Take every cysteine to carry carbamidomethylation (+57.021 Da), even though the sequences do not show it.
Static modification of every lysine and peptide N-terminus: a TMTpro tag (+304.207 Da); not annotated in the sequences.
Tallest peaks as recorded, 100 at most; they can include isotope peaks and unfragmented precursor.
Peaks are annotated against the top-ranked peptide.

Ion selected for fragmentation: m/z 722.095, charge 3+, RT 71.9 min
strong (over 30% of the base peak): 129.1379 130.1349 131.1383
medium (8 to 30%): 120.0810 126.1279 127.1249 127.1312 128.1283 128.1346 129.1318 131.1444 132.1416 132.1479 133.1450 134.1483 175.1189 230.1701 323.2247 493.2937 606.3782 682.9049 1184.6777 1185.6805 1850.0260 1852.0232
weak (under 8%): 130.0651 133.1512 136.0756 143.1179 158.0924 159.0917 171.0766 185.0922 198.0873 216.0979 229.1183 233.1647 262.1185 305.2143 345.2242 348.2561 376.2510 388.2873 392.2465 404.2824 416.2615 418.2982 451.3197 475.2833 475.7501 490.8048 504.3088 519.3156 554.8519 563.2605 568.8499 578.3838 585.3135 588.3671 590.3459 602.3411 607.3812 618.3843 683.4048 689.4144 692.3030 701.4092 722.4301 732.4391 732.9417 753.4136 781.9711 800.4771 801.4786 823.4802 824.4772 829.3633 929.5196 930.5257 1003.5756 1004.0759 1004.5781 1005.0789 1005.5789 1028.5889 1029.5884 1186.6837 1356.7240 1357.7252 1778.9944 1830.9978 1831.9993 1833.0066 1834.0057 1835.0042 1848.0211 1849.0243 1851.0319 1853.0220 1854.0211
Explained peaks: 126.13: reporter ion | 127.12: reporter ion | 127.13: reporter ion | 128.13: reporter ion | 128.13: reporter ion | 129.13: reporter ion | 129.14: reporter ion | 130.13: reporter ion | 131.14: reporter ion | 131.14: reporter ion | 132.14: reporter ion | 132.15: reporter ion | 133.15: reporter ion | 133.15: reporter ion | 134.15: reporter ion | 158.09: y1-17 | 159.09: imm. W | 175.12: y1 | 305.21: intact tag | 345.22: y3 | 348.26: a1 | 376.25: b1 | 416.26: y4 | 490.80: b4^2 | 519.32: b5^2 | 568.85: b6^2 | 585.31: y5-17 | 602.34: y5 | 618.38: b7^2 | 682.90: b8^2 | 683.40: b8^2 iso1 | 701.41: y6 | 732.44: b9^2 | 732.94: b9^2 iso1 | 781.97: b10^2 | 800.48: y7 | 801.48: y7 iso1 | 929.52: y8 | 930.53: y8 iso1 | 1028.59: y9 | 1029.59: y9 iso1 | 1184.68: y11 | 1185.68: y11 iso1 | 1186.68: y11 iso2 | 1356.72: y13 | 1357.73: y13 iso1
Call: AKGDGVVEVVWAGLR
Match probability: 99%
Lower-ranked matches: -
PTMs: only the fixed ones | Molecular formula: C86[13C]14H164N22[15N]4O26 | Matched intensity: 71% | Measured neutral mass: 2163.263 Da | Stretches of unproven order: G3-D4, G13-L14

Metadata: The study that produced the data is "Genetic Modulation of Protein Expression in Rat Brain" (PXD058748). The biological source of the sample is Rattus norvegicus. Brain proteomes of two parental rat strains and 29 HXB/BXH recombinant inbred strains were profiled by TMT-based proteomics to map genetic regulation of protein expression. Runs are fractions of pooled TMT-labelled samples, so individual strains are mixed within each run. The sample: material: whole brain. The protease used was trypsin. These are HCD spectra acquired on Orbitrap Fusion.